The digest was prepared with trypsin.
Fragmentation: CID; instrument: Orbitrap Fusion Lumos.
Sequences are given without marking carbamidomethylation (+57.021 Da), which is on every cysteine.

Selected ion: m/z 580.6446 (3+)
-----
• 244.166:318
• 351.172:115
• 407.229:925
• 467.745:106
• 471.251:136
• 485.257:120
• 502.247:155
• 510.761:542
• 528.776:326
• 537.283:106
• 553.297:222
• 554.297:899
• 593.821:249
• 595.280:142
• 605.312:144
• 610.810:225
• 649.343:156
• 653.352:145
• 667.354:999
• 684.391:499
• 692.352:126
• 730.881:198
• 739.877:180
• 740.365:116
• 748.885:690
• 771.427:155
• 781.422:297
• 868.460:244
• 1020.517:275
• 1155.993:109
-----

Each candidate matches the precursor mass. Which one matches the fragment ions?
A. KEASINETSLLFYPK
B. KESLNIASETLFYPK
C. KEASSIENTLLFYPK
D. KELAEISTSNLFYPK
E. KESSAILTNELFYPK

Select D (KELAEISTSNLFYPK). Ion matches (b and y): 7 for A, 7 for B, 7 for C, 13 for D and 7 for E.

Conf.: 99%
Labelled peaks:
* 244.166 = y2
* 407.229 = y3
* 471.251 = b9-H2O^2+
* 485.257 = y8^2+
* 528.776 = y9^2+
* 537.283 = b10^2+
* 553.297 = b5-H2O
* 554.297 = y4
* 593.821 = b11^2+
* 667.354 = b12^2+
* 684.391 = b6
* 739.877 = b13-H2O^2+
* 740.365 = b13-NH3^2+
* 748.885 = b13^2+
* 771.427 = b7
* 781.422 = y6
* 868.460 = y7